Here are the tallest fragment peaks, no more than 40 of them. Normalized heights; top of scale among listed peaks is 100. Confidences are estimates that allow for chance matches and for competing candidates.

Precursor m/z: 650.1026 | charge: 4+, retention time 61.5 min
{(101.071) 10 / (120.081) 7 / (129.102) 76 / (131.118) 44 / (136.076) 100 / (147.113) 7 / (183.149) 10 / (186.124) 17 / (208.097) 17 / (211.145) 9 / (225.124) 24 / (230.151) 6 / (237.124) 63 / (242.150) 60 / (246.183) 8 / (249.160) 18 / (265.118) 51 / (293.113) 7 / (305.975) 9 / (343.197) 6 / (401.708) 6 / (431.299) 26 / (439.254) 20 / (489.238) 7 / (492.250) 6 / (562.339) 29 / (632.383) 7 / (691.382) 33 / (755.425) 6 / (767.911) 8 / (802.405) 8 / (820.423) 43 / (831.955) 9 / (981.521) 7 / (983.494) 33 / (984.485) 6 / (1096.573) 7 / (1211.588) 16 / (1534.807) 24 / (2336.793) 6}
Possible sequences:
  IQTYLQSTKPIIDLYEEMGKVK, 0.99
Mods: none
Chemical formula: C118H193N27O36S
Backbone bonds with an ion: 13 of 21
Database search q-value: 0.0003
Order taken from the database: I1-Q2, Y4-T8, P10-I12, G19-K20
Annotated peaks: 101.071 -> imm. Q, 129.102 -> y1-H2O+, 136.076 -> imm. Y, 147.113 -> y1+, 183.149 -> internal PI-CO, 186.124 -> internal GK, 211.145 -> internal PI, 225.124 -> b2-NH3+, 230.151 -> internal TK, 237.124 -> internal TY-CO, 242.150 -> b2+, 246.183 -> y2+, 265.118 -> internal TY, 293.113 -> internal YE, 343.197 -> b3+, 401.708 -> y7-H2O++, 431.299 -> y4+, 439.254 -> internal PIID, 489.238 -> b4-NH3+, 492.250 -> y8++, 562.339 -> y5+, 691.382 -> y6+, 767.911 -> y13++, 802.405 -> y7-H2O+, 820.423 -> y7+, 831.955 -> y14++, 981.521 -> y17-NH3++, 983.494 -> y8+, 1096.573 -> y9+, 1211.588 -> y10+, 1534.807 -> y13+

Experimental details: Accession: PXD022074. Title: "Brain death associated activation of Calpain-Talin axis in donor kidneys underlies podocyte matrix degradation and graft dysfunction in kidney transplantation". Species sampled: Homo sapiens. Experimental condition: run type: fraction series; material: kidney cortex biopsy, pooled; fraction: gel slice 20. Proteins were digested with trypsin. Mass spectrometer used: Q Exactive HF.